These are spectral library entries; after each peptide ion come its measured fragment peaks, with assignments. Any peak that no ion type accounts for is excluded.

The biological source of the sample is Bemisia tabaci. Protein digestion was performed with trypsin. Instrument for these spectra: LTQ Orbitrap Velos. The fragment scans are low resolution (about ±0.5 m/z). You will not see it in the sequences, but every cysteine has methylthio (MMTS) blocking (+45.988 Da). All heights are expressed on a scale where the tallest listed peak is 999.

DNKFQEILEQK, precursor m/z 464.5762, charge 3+
[
875.3;59 = b7+
763.3;66 = b6+ isotope
762.3;242 = b6+
760.4;34 = y6+ isotope
759.4;128 = y6+
633.3;106 = b5+
631.3;68 = y5+ isotope
630.4;260 = y5+
581.9;434 = y9++
559.4;57 = b9++
518.2;210 = y4+ isotope
517.3;999 = y4+
505.3;46 = b4+
494.9;125 = b8++
438.5;331 = b7++
429.7;183 = b7-NH3++ or b7-H2O++
382.0;141 = b6++
317.6;82 = b5++
316.1;112 = y5++
275.3;45 = y2+
230.1;48 = b2+
]
How sure: 0.99

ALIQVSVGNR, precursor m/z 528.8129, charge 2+
[
872.5;205 = y8+
768.4;78 = b8+
760.4;49 = y7+ isotope
759.4;740 = y7+
711.4;188 = b7+
693.4;305 = b7-H2O+
632.3;69 = y6+ isotope
631.3;671 = y6+
612.3;175 = b6+
594.3;67 = b6-H2O+
520.0;999 = parent-H2O++
515.3;103 = y5-NH3+
514.3;56 = y5-H2O+
508.3;241 = b5-NH3+
507.4;65 = b5-H2O+
445.4;307 = y4+
436.9;764 = y8++
380.4;89 = y7++
289.3;93 = y2+
185.1;96 = b2+
175.1;44 = y1+
]
How sure: 0.99

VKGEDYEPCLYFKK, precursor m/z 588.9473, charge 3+
[
945.3;69 = y7+ isotope
944.3;172 = y7+
847.4;35 = y6+
833.4;50 = y13++
822.3;51 = b7+ isotope
821.3;170 = b7+
769.5;999 = y12++
699.5;14 = y5+ isotope
698.4;49 = y5+
692.3;35 = b6+
676.4;32 = y10++
618.9;93 = y9++
556.1;204 = y13+++
530.3;13 = b5+ isotope
529.2;49 = b5+
473.0;403 = y7++
459.6;24 = b8++
228.2;34 = b2+
]
How sure: 0.99